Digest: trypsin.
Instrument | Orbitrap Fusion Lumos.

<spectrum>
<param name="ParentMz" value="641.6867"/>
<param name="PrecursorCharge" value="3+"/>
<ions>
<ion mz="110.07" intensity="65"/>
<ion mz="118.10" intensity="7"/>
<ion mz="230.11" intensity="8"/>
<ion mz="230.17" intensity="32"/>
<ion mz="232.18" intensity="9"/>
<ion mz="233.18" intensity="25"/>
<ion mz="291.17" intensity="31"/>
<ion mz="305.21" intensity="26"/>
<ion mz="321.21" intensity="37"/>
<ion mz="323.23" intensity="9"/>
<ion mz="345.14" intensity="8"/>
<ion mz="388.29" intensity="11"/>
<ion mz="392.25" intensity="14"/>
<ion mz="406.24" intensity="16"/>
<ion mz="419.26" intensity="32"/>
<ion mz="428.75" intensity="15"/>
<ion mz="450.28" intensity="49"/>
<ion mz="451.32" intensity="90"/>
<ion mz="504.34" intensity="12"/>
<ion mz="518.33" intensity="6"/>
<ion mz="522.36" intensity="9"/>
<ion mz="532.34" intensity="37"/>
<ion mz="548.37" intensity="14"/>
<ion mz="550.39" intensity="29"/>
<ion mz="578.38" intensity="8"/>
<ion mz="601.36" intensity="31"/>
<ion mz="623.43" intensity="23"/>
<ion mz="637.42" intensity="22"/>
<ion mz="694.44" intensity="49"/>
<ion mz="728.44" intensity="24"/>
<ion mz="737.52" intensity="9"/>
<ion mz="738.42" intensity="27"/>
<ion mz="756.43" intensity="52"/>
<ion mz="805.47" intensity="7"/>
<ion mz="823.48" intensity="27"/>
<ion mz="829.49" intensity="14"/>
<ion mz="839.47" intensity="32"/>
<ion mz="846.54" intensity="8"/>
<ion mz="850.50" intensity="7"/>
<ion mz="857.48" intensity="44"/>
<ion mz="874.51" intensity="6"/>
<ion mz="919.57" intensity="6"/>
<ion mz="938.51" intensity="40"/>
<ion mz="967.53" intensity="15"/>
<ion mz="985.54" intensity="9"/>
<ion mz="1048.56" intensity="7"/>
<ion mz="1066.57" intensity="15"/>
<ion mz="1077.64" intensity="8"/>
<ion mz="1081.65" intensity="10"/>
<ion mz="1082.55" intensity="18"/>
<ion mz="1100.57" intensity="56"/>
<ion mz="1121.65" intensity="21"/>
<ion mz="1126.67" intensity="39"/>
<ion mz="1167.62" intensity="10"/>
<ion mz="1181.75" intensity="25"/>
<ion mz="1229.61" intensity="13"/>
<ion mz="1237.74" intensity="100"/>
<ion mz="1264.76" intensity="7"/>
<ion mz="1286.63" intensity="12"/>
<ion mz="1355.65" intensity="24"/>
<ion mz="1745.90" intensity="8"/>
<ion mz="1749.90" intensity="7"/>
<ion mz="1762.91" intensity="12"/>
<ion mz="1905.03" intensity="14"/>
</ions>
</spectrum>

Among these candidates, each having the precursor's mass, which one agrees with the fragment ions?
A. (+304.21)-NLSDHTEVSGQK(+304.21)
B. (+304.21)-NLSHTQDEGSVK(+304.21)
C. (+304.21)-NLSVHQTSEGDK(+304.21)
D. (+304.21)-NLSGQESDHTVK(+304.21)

Choice B ((+304.21)-NLSHTQDEGSVK(+304.21)).

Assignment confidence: very high
Ion assignments: immonium H (110.07), internal-TQ (230.11), intact tag (305.21), internal-TQD (345.14), b(1)+ (419.26), y(1)+ (451.32), a(2)+ (504.34), b(2)+ (532.34), y(2)+ (550.39), b(3)-H2O+ (601.36), y(3)+ (637.42), y(4)+ (694.44), a(4)+ (728.44), b(4)-H2O+ (738.42), b(4)+ (756.43), y(5)-H2O+ (805.47), y(5)+ (823.48), a(5)+ (829.49), b(5)-H2O+ (839.47), b(5)+ (857.48), y(6)+ (938.51), b(6)-H2O+ (967.53), b(6)+ (985.54), y(7)-H2O+ (1048.56), y(7)+ (1066.57), b(7)-H2O+ (1082.55), b(7)+ (1100.57), y(8)+ (1167.62), b(8)+ (1229.61), b(9)+ (1286.63), b(10)-H2O+ (1355.65)